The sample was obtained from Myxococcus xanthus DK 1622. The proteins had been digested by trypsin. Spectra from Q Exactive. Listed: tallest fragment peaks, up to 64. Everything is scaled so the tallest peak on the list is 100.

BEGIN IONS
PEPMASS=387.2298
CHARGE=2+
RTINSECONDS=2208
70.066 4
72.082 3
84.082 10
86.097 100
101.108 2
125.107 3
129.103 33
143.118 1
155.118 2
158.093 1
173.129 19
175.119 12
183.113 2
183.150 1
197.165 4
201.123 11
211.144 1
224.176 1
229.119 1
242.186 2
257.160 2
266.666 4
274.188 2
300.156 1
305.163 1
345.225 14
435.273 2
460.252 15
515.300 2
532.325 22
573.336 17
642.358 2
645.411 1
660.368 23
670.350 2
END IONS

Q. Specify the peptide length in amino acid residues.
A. Peptide length = 7 residues.

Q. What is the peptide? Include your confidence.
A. LSLDAVR
Match probability: 0.99

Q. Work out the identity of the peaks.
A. y(1) at 175.119, y(2) at 274.188, y(3) at 345.225, y(4) at 460.252, y(5) at 573.336, y(6) at 660.368, b(2) at 201.123, y(1)-NH3 at 158.093, y(2)-NH3 at 257.160, y(6)-H2O at 642.358, b(2)-H2O at 183.113, a(2) at 173.129, int. LD at 229.119, int. LDA at 300.156, immonium V at 72.082, immonium L/I at 86.097